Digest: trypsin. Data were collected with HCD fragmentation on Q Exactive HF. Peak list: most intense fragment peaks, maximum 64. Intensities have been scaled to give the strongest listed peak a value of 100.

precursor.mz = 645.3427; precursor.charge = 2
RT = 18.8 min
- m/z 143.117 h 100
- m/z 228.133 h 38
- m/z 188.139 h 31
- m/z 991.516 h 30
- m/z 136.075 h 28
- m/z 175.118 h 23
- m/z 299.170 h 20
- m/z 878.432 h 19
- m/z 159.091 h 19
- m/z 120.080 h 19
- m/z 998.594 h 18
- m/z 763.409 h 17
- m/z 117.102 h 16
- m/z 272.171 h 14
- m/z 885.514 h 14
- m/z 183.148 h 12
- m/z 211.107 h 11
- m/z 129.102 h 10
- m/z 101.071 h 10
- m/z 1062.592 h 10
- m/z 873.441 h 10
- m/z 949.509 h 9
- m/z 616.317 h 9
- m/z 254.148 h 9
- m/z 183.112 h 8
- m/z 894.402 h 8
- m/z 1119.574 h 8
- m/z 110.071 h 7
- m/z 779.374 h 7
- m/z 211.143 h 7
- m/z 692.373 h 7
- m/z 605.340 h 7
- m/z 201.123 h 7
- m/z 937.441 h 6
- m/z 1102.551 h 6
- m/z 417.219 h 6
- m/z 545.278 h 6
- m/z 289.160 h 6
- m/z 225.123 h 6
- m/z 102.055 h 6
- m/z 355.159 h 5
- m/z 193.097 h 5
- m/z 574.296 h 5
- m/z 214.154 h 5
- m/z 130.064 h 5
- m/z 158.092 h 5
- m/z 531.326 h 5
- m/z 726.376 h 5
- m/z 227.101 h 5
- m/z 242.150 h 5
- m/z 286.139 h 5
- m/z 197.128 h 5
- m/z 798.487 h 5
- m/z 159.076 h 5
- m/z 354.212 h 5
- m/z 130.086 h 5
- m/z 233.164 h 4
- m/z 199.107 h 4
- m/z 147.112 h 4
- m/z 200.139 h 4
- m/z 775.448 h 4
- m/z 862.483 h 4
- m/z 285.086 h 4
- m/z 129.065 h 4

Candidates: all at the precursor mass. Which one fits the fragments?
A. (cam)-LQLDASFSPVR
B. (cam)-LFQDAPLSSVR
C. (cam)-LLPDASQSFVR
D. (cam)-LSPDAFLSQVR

Option A. The matched b and y ions number 8 for A, 2 for B, 2 for C and 2 for D.

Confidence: 85%
Peak identities: 143.117 a1, 991.516 y9, 175.118 y1, 299.170 b2, 878.432 y8, 120.080 F immonium, 763.409 y7, 101.071 Q immonium, 1119.574 y10, 692.373 y6, 605.340 y5, 1102.551 y10-NH3, 158.092 y1-NH3, 354.212 y3-NH3